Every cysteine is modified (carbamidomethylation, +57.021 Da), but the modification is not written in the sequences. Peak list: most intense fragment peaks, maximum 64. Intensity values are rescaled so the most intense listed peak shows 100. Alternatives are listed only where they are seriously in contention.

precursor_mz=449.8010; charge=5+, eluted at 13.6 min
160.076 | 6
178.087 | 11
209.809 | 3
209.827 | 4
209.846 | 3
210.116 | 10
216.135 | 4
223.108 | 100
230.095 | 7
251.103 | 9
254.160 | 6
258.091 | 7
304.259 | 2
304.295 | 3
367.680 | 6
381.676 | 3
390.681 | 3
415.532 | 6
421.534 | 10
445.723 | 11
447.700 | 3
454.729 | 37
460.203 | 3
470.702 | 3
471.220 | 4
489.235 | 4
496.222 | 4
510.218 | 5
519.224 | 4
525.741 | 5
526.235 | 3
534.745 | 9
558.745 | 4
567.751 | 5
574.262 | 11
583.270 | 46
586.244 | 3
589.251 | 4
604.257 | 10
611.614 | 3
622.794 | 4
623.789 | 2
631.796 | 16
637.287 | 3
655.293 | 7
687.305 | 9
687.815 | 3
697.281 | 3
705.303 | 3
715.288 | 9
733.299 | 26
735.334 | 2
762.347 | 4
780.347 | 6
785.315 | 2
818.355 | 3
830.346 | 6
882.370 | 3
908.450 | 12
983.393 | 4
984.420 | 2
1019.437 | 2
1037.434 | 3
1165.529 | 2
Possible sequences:
  SYGSSKEDEPPCPRPGCGHK (0.90)
PTMs: only the fixed ones | Formula: C92H141N29O33S2 | Monoisotopic mass: 2243.9688 Da | Matched intensity: 57% | Cleavages seen: 7 of 19 | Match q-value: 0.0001
Interpreted peaks:
160.076 | 6 unassigned
178.087 | 11 unassigned
209.809 | 3 unassigned
209.827 | 4 unassigned
209.846 | 3 unassigned
210.116 | 10 unassigned
216.135 | 4 int SK
223.108 | 100 a_2
230.095 | 7 int PC-28
251.103 | 9 b_2
254.160 | 6 int PR
258.091 | 7 int PC
304.259 | 2 unassigned
304.295 | 3 unassigned
367.680 | 6 unassigned
381.676 | 3 unassigned
390.681 | 3 unassigned
415.532 | 6 unassigned
421.534 | 10 y_11^3
445.723 | 11 unassigned
447.700 | 3 unassigned
454.729 | 37 y_8^2
460.203 | 3 int SKED
470.702 | 3 unassigned
471.220 | 4 unassigned
489.235 | 4 unassigned
496.222 | 4 unassigned
510.218 | 5 unassigned
519.224 | 4 unassigned
525.741 | 5 unassigned
526.235 | 3 y_9-17^2
534.745 | 9 y_9^2
558.745 | 4 unassigned
567.751 | 5 unassigned
574.262 | 11 unassigned
583.270 | 46 y_10^2
586.244 | 3 unassigned
589.251 | 4 b_11^2
604.257 | 10 unassigned
611.614 | 3 unassigned
622.794 | 4 unassigned
623.789 | 2 unassigned
631.796 | 16 y_11^2
637.287 | 3 unassigned
655.293 | 7 y_6
687.305 | 9 y_12-18^2
687.815 | 3 unassigned
697.281 | 3 unassigned
705.303 | 3 unassigned
715.288 | 9 unassigned
733.299 | 26 unassigned
735.334 | 2 unassigned
762.347 | 4 unassigned
780.347 | 6 unassigned
785.315 | 2 unassigned
818.355 | 3 y_14^2
830.346 | 6 unassigned
882.370 | 3 unassigned
908.450 | 12 y_8
983.393 | 4 b_9
984.420 | 2 unassigned
1019.437 | 2 unassigned
1037.434 | 3 unassigned
1165.529 | 2 y_10

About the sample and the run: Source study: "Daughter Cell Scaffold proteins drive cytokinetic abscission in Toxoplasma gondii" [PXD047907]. Sample from Toxoplasma gondii GT1. The study characterises Daughter Cell Scaffold proteins (DCS1, DCS2, PP2A-B2/DCS3) needed for cytokinetic abscission in Toxoplasma gondii tachyzoites. HA-tagged auxin-degradable strains and the parental Tir1 strain were used in anti-HA co-immunoprecipitations, with input and bound fractions analysed by mass spectrometry to find interacting partners. Conditions of this sample: material: tachyzoites. Proteins were subjected to digestion with trypsin. These spectra were measured on Q Exactive.